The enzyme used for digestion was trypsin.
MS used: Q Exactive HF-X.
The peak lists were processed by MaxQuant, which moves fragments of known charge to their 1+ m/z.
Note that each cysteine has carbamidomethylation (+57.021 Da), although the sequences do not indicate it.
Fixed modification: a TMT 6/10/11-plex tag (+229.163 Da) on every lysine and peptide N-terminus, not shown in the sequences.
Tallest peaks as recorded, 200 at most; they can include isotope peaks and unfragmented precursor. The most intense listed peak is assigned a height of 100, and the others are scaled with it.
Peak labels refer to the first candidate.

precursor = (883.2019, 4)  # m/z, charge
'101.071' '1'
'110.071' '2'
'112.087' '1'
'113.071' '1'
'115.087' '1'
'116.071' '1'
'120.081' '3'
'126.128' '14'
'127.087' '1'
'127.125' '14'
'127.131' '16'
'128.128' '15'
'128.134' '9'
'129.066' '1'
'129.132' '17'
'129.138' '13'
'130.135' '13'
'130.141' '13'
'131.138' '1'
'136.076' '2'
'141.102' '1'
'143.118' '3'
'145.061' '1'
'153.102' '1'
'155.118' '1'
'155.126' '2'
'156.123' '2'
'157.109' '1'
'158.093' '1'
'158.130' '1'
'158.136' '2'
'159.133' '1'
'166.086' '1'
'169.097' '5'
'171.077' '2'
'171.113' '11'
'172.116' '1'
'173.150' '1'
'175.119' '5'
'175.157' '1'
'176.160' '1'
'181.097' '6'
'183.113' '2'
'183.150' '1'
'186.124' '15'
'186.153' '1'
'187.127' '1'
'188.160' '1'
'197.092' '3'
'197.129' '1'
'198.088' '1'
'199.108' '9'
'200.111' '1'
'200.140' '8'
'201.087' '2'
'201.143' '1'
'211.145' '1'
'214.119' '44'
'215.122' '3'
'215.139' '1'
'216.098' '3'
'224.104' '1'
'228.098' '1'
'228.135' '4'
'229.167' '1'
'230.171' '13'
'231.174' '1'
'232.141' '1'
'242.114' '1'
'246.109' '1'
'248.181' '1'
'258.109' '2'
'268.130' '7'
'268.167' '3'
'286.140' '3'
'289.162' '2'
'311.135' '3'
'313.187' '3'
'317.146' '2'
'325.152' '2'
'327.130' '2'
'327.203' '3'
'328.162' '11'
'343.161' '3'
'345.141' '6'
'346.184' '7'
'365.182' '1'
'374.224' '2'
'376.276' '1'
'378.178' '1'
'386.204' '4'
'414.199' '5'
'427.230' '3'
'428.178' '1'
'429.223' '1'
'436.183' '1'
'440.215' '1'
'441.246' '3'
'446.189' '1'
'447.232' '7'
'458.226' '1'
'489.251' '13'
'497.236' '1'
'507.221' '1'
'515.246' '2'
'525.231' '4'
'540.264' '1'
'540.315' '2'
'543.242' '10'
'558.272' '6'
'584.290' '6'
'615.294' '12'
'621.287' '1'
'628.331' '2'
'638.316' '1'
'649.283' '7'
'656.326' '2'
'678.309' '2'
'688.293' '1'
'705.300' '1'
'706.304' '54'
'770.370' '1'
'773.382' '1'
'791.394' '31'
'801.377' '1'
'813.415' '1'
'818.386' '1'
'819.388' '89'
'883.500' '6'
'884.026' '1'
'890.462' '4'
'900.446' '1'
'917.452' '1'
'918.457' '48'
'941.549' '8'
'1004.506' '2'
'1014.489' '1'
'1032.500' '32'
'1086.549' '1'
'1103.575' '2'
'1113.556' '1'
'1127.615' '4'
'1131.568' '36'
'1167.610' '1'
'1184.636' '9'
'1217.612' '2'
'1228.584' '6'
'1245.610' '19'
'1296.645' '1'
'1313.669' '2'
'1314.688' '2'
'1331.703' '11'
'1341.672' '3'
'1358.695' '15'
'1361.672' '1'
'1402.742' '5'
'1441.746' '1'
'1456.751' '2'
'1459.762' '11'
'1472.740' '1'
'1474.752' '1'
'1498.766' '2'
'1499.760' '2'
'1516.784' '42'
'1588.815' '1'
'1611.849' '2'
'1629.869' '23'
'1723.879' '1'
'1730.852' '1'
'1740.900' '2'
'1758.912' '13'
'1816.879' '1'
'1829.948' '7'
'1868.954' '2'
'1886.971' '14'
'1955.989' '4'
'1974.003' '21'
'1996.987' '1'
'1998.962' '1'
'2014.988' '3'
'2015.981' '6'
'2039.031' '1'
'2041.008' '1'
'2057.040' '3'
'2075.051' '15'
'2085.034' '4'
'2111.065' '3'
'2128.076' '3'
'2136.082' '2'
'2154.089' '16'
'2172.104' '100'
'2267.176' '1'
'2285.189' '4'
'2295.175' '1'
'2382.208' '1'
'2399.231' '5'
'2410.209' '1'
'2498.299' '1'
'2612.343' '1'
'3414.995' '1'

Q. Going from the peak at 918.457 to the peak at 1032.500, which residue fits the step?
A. The two peaks differ by 114.043; this matches asparagine (N), residue mass 114.043.

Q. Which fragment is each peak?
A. 175.12 is y1 +R; 232.14 is y2 +G; 289.16 is y3 +G; 346.18 is y4 +G; 447.23 is y5 +T; 584.29 is y6 +H; 941.55 is y7 +K; 1127.62 is y9 +GE; 1184.64 is y10 +G; 1331.70 is y11 +F; 1402.74 is y12 +A; 1459.76 is y13 +G; 1516.78 is y14 +G; 1629.87 is y15 +I; 1758.91 is y16 +E; 1829.95 is y17 +A; 1886.97 is y18 +G; 1974.00 is y19 +S; 2075.05 is y20 +T; 2172.10 is y21 +P; 1086.55 is y21^2; 2285.19 is y22 +I; 2399.23 is y23 +N; 2498.30 is y24 +V; 2612.34 is y25 +N; 374.22 is b2 +GS; 489.25 is b3 +D; 649.28 is b4 +C; 706.30 is b5 +G; 819.39 is b6 +I; 918.46 is b7 +V; 1032.50 is b8 +N; 1131.57 is b9 +V; 1245.61 is b10 +N; 1358.70 is b11 +I; 2128.08 is b20; 157.11 is y1-H2O; 158.09 is y1-NH3; 429.22 is y5-H2O; 1167.61 is y10-NH3; 1314.69 is y11-NH3; 1441.75 is y13-H2O; 1498.77 is y14-H2O; 1611.85 is y15-H2O; 1740.90 is y16-H2O; 1868.95 is y18-H2O; 1955.99 is y19-H2O; 2057.04 is y20-H2O; 2154.09 is y21-H2O; 2267.18 is y22-H2O; 2382.21 is y23-NH3; 688.29 is b5-H2O; 801.38 is b6-H2O; 900.45 is b7-H2O; 1014.49 is b8-H2O; 1113.56 is b9-H2O; 1228.58 is b10-NH3; 1341.67 is b11-NH3; 1996.99 is b18-NH3; 621.29 is a4; 678.31 is a5; 791.39 is a6; 890.46 is a7; 1004.51 is a8; 1103.58 is a9; 1217.61 is a10; 101.07 is internal-GA-CO; 129.07 is internal-GA; 143.12 is internal-GI-CO; 145.06 is internal-SG; 171.11 is internal-GI; 181.10 is internal-PT-H2O; 183.15 is internal-IP-CO; 186.12 is internal-VN-CO; 198.09 is internal-SGA-H2O; 199.11 is internal-PT; 200.14 is internal-NI-CO; 201.09 is internal-AE; 211.15 is internal-IP; 214.12 is internal-VN; 216.10 is internal-SGA; 228.10 is internal-TSG-H2O; 228.14 is internal-NI; 246.11 is internal-TSG; 258.11 is internal-GAE; 268.13 is internal-PTS-H2O; 286.14 is internal-PTS; 313.19 is internal-VNV; 317.15 is internal-TSGA; 327.20 is internal-IVN; 328.16 is internal-NVN; 343.16 is internal-PTSG; 345.14 is internal-SGAE; 414.20 is internal-PTSGA; 427.23 is internal-VNVN; 441.25 is internal-NVNI; 543.24 is internal-PTSGAE; 110.07 is imm(H); 112.09 is imm(R-NH3); 120.08 is imm(F); 230.17 is tag ion; 126.13 is tag reporter; 127.13 is tag reporter; 127.13 is tag reporter; 128.13 is tag reporter; 128.13 is tag reporter; 129.13 is tag reporter; 129.14 is tag reporter; 130.14 is tag reporter; 130.14 is tag reporter; 131.14 is tag reporter; 172.12 is internal-GI iso1; 187.13 is internal-VN-CO iso1; 200.11 is internal-PT iso1; 201.14 is internal-NI-CO iso1; 215.12 is internal-VN iso1; 231.17 is tag ion iso1; 1499.76 is y14-H2O iso1

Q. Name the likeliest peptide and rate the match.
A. GSDCGIVNVNIPTSGAEIGGAFGGEKHTGGGR [0.99]

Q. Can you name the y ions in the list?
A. y1, y2, y3, y4, y5, y6, y7, y9, y10, y11, y12, y13, y14, y15, y16, y17, y18, y19, y20, y21, y22, y23, y24 and y25.